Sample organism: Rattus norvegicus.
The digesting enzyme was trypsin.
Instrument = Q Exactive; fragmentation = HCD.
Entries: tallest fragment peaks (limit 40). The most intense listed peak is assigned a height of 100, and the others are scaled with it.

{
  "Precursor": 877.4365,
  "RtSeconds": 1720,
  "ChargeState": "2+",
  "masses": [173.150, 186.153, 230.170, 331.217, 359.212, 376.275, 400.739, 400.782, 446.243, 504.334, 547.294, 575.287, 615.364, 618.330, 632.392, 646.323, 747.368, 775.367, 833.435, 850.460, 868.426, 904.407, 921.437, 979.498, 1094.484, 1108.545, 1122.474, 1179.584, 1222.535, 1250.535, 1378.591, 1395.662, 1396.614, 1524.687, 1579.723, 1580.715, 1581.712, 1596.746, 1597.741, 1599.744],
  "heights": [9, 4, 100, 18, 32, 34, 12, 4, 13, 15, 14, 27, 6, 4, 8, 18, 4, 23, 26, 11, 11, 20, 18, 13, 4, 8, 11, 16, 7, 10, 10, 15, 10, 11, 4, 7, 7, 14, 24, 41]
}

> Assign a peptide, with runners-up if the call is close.
1. [TMT6plex]-ESEAEEW[Dioxidation]QQK[TMT6plex]	fairly confident

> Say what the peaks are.
intact tag 230.170
a1 331.217
b1 359.212
y1 376.275
b2 446.243
y2 504.334
a3 547.294
b3 575.287
y3-NH3 615.364
a4 618.330
y3 632.392
b4 646.323
a5 747.368
b5 775.367
y4-NH3 833.435
y4 850.460
precursor-H2O++ 868.426
b6 904.407
y5 979.498
a7 1094.484
y6 1108.545
b7 1122.474
y7 1179.584
a8 1222.535
b8 1250.535
b9 1378.591
y9 1395.662

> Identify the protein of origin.
Moesin, isoform CRA_a (Msn, A6IQ37), residues 439 to 448.